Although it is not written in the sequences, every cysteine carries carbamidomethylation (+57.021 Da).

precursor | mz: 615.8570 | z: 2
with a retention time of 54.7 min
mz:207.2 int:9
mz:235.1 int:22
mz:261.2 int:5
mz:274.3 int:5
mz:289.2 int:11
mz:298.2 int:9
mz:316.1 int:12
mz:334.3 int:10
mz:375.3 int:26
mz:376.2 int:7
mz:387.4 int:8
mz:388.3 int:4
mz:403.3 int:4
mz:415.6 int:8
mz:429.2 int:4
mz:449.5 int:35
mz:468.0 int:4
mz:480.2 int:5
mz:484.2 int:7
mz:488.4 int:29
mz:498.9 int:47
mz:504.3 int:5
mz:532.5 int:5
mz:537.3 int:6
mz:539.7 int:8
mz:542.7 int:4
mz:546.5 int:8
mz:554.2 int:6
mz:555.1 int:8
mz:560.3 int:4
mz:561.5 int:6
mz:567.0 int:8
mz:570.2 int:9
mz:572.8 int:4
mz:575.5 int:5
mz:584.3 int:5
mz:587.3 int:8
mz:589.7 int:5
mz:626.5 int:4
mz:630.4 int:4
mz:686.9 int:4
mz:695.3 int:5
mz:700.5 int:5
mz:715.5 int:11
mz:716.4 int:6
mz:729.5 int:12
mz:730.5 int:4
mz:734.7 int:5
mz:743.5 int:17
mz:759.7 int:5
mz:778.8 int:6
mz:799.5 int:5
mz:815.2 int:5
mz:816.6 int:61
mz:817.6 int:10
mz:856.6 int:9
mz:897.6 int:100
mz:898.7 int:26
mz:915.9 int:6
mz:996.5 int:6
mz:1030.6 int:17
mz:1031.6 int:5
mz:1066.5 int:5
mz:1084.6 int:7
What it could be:
  LSDVSQIITVR - high
Modified residues: none | Elemental formula: C53H95N15O18 | Theoretical neutral mass: 1229.6980 Da | Precursor mass error: +1.2 ppm | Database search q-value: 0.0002 | Residues the ladder does not order: L1-S2, V10-R11
Marked peaks: 274.3 [y2], 298.2 [b3-H2O], 316.1 [b3], 375.3 [y3], 376.2 [y3 M+1], 449.5 [y8-H2O++], 488.4 [y4], 630.4 [b6], 715.5 [a7], 729.5 [y6], 730.5 [y6 M+1], 743.5 [b7], 799.5 [y7-NH3], 816.6 [y7], 817.6 [y7 M+1], 856.6 [b8], 897.6 [y8-H2O], 898.7 [y8-H2O M+1], 1030.6 [y9], 1031.6 [y9 M+1]

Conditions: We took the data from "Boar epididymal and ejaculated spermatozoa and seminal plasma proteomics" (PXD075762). Species: Sus scrofa domesticus. Sample conditions: strain: Pietrain; material: ejaculated spermatozoa; health: mature fertile; fraction: gel band 3; extract: SDS extraction, SDS-PAGE in-gel tryptic digest. The proteins underwent trypsin digestion. The spectra come from LTQ Orbitrap Velos, and fragmentation was by CID. Low-resolution MS/MS; allow 0.5 m/z on fragment masses.